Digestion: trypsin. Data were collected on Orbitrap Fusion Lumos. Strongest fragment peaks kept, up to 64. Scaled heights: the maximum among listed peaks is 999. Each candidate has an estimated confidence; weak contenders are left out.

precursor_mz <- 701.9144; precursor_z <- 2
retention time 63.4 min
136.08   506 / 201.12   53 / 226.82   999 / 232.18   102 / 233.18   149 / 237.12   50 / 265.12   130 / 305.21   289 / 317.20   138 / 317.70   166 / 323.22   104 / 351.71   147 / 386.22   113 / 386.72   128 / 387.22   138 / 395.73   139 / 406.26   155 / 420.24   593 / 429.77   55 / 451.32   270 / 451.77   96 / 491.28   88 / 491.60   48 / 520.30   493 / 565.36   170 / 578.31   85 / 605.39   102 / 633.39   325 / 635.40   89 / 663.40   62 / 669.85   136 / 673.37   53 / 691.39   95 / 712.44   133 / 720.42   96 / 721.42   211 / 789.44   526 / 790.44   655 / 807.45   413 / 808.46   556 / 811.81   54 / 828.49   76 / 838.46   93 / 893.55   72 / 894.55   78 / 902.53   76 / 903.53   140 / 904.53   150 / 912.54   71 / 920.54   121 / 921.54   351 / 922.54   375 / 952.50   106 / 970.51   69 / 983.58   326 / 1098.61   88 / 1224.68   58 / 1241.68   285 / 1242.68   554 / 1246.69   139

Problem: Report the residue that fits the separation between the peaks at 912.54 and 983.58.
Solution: The gap is 71.04, which matches alanine (A), residue mass 71.04.

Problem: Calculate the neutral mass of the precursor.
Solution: Neutral mass = 2 × (m/z − 1.00728) = 1401.814 Da.

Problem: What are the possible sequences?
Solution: (tmtpro)-N(deam)ASLFNK(tmtpro), near certain

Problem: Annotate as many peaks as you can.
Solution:
tag ion	305.21
b1	420.24
y1	451.32
b2	491.28
y2	565.36
b3	578.31
a4	663.40
b4	691.39
y3	712.44
b5	838.46
y5	912.54
b6	952.50
y6	983.58

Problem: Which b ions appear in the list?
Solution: b1, b2, b3, b4, b5 and b6.

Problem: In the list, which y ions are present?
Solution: y1, y2, y3, y5 and y6.

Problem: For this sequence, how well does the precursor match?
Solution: Error in ppm: +2.1 (calculated m/z 701.9129).

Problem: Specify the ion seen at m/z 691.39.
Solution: At m/z 691.39: b4, corresponding to the first 4 residues (NASL), charge 1+.